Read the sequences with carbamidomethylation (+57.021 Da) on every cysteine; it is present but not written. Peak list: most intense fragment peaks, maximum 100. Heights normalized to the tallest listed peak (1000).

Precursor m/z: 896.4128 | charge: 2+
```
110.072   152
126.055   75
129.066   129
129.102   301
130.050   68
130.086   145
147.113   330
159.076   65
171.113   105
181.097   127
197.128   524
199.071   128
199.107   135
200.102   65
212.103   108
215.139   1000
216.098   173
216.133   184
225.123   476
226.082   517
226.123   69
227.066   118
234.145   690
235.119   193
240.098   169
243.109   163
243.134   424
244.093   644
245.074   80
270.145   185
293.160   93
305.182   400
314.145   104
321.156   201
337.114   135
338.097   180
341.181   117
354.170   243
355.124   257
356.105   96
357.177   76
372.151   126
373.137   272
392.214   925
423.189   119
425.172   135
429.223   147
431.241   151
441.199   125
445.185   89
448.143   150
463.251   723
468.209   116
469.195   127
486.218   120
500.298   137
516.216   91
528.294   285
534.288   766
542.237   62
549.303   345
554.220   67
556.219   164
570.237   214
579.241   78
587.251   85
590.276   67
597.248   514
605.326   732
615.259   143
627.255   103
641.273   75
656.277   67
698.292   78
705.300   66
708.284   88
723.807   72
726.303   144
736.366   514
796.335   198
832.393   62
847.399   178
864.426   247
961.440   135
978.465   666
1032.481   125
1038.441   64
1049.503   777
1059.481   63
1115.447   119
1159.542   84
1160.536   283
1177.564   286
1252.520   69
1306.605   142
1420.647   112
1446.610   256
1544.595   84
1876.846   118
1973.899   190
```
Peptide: ELENEQANQMAAASASK
Probability correct: 0.99
Chemical formula: C71H118N22O30S | Intensity explained: 66% | Bond coverage: 15 of 16 | Neutral mass: 1790.811 Da | Residues the ladder does not order: E1-L2
Assigned peaks: 147.113 y1, 234.145 y2, 305.182 y3, 392.214 y4, 463.251 y5, 534.288 y6, 605.326 y7, 736.366 y8, 864.426 y9, 978.465 y10, 1049.503 y11, 1177.564 y12, 1306.605 y13, 1420.647 y14, 243.134 b2, 486.218 b4, 615.259 b5, 129.102 y1-H2O, 130.086 y1-NH3, 216.133 y2-H2O, 847.399 y9-NH3, 961.440 y10-NH3, 1032.481 y11-NH3, 1159.542 y12-H2O, 1160.536 y12-NH3, 225.123 b2-H2O, 354.170 b3-H2O, 468.209 b4-H2O, 469.195 b4-NH3, 597.248 b5-H2O, 1038.441 b9-H2O, 215.139 a2, 159.076 AS internal, 200.102 QA internal, 216.098 EN-CO internal, 226.082 EN-H2O internal, 243.109 NQ internal, 244.093 EN internal, 314.145 QAN internal, 355.124 ENE-H2O internal, 357.177 LEN internal, 372.151 NEQ internal, 373.137 ENE internal, 445.185 ANQM internal

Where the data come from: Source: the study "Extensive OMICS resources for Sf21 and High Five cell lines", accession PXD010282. Species listed for the study: Spodoptera frugiperda and Trichoplusia ni. Sample conditions: strain: Sf21; material: cells; extract: tryptic peptides, high pH reversed-phase prefractionated; method: MaxQuant Andromeda peak list, HCD FTMS. Protease: trypsin. Peaks come from MaxQuant's processed lists, in which most multiply charged fragments are given as 1+.